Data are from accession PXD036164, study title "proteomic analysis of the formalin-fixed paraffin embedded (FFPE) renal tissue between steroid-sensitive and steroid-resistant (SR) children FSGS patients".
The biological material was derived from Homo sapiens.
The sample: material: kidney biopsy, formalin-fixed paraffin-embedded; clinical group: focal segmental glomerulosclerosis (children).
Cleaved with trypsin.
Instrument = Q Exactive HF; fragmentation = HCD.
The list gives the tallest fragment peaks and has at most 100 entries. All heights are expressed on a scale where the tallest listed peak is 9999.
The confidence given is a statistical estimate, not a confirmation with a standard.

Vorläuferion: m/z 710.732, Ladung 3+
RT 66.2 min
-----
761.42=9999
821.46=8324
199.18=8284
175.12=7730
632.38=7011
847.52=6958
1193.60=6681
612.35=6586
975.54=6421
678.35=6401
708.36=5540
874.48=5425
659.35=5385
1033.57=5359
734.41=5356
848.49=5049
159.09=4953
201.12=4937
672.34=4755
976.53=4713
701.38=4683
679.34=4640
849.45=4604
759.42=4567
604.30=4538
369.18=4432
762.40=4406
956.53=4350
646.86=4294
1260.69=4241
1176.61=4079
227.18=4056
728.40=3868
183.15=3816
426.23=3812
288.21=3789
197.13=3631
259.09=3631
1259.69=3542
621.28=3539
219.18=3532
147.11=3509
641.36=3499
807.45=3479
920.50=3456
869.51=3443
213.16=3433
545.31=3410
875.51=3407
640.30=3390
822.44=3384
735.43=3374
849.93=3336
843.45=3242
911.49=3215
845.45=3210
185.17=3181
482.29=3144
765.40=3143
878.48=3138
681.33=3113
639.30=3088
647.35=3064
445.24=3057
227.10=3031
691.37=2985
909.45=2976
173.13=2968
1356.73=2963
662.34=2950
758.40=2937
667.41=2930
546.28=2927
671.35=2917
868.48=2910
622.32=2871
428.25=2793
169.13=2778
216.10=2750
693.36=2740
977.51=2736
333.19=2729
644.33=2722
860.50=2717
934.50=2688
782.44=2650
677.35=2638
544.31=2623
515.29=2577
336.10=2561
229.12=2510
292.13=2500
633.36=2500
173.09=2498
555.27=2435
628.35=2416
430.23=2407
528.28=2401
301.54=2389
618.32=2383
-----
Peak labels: 175.12 = y1 +R; 288.21 = y2 +L; 545.31 = y4 +QE; 708.36 = y5 +Y; 821.46 = y6 +I; 920.50 = y7 +V; 1259.69 = y10 +PEI; 1356.73 = y11 +P; 216.10 = b2 +(cam)-TG; 426.23 = b4 +PL; 677.35 = b7 +PPG; 528.28 = y4-NH3; 659.35 = b7-H2O; 1260.69 = y10 isotope
Putative IDs:
- (cam)-TGPLPPGPPPEIVIYQELR: 40%
Neutral mass: 2129.174 Da